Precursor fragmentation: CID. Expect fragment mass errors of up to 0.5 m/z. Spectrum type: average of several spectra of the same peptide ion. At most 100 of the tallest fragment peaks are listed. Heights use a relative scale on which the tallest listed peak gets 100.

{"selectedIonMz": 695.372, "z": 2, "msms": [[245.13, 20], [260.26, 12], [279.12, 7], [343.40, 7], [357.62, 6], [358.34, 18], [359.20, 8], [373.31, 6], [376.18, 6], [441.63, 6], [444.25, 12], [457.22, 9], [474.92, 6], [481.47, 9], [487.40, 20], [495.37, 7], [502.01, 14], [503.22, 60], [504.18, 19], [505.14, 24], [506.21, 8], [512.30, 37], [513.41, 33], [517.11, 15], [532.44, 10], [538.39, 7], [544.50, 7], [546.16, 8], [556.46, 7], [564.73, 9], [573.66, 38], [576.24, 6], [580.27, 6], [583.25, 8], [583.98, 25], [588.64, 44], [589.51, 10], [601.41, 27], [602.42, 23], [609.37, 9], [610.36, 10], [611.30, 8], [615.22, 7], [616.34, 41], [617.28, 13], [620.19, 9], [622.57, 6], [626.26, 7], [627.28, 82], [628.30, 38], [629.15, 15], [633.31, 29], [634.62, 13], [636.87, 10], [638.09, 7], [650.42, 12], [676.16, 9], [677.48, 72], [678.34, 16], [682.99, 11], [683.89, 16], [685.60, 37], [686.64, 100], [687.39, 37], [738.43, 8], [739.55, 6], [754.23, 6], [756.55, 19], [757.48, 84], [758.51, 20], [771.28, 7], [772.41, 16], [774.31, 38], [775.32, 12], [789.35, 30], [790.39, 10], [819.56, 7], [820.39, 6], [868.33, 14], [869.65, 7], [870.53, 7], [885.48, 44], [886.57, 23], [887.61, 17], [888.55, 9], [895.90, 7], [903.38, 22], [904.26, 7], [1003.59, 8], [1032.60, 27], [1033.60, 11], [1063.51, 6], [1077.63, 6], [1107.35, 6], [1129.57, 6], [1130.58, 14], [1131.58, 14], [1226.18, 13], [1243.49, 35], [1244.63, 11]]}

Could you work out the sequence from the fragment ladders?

The precursor's neutral mass is 1388.729 Da, given m/z 695.372 and charge 2+.

y ions, from the C-terminus, starting at water plus a proton (19.018):
y2 260.26: +241.24 = a gap, perhaps K/Q + L/I
y3 373.31: +113.05 = L/I
y4 487.40: +114.09 = N
y5 601.41: +114.01 = N
y? 757.48: +156.07 = a gap, perhaps R, or G + V
y? 885.48: +128.00 = K/Q
y? 1032.60: +147.12 = F
Whole peptide (MH+) minus the last y ion: 357.14 = a gap of unknown composition

With a proton (1.007) as the starting point, the b ladder from the N-terminus reads:
b2 245.13: +244.12 = a gap, perhaps D + E, or F + P, or L/I + M, or M(+15.99) + P
b3 358.34: +113.21 = L/I
b4 505.14: +146.80 = F
b5 633.31: +128.17 = K/Q
b? 789.35: +156.04 = a gap, perhaps R, or G + V
b? 903.38: +114.03 = N
b? 1130.58: +227.20 = a gap, perhaps A + R, or K/Q + V, or L/I + N
b? 1243.49: +112.91 = L/I
Last b ion to MH+ minus water: 128.24 = K/Q

Together the steps give [244.12]LF(K/Q)[156.04]NNLL(K/Q), with each open stretch written as its mass. Any L could be I.

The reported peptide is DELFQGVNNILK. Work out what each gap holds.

The gap of 244.12 is DE, calculated 244.070.
The gap of 156.04 is GV, calculated 156.090.
Peptide mass: 1388.730 Da (calculated).

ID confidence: confident, 99%
Assigned peaks:
245.13 b2
260.26 y2
358.34 b3
373.31 y3
487.40 y4
505.14 b4
506.21 b4 M+1
573.66 y10++
583.25 y5-H2O
601.41 y5
615.22 b5-H2O
616.34 b5-NH3
617.28 b5-NH3 M+1
633.31 b5
686.64 precursor-H2O++
757.48 y7
758.51 y7 M+1
771.28 b7-H2O
772.41 b7-NH3
789.35 b7
790.39 b7 M+1
885.48 y8
886.57 y8 M+1
903.38 b8
904.26 b8 M+1
1032.60 y9
1033.60 y9 M+1
1130.58 b10
1243.49 b11
1244.63 b11 M+1